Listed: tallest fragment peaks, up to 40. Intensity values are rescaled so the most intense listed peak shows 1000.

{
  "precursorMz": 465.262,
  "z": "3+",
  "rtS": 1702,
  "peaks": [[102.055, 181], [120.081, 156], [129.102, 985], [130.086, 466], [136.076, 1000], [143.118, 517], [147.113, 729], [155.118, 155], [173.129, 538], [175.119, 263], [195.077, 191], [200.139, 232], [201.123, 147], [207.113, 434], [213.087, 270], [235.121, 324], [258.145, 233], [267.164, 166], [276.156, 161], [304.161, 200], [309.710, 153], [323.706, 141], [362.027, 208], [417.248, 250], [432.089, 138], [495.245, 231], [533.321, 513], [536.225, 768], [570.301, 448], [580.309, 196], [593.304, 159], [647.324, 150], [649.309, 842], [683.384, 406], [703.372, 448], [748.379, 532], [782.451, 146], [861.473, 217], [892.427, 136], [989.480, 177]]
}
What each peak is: 143.12 [a2]; 175.12 [y1]; 258.15 [IGS internal]; 267.16 [b5^2]; 323.71 [b6^2]; 533.32 [b5]; 536.23 [y5]; 649.31 [y6]; 748.38 [y7]
Best candidate: AVKPHIVIGSC(cam)GR [90%]
Modified residues: carbamidomethylation on C11
Chemical formula: C60H104N20O16S
Calculated mass: 1392.7660 Da
Explained intensity: 29%
Backbone bonds with an ion: 5 of 12
Species: Clostridioides difficile

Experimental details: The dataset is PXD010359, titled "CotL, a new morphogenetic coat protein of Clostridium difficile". The sample comes from Clostridioides difficile 630. Spore protein pellets in 8 M urea/100 mM NH4HCO3, sonicated, reduced (TCEP), alkylated (iodoacetamide), digested with Lys-C then trypsin, C18 desalted; nLC-1000 coupled to Q Exactive HF, DDA. Conditions of this sample: strain: 630; material: spores; extract: total spore proteins, urea 8 M. Cleaved with trypsin. The instrument in this experiment was Q Exactive HF; ions were fragmented by HCD.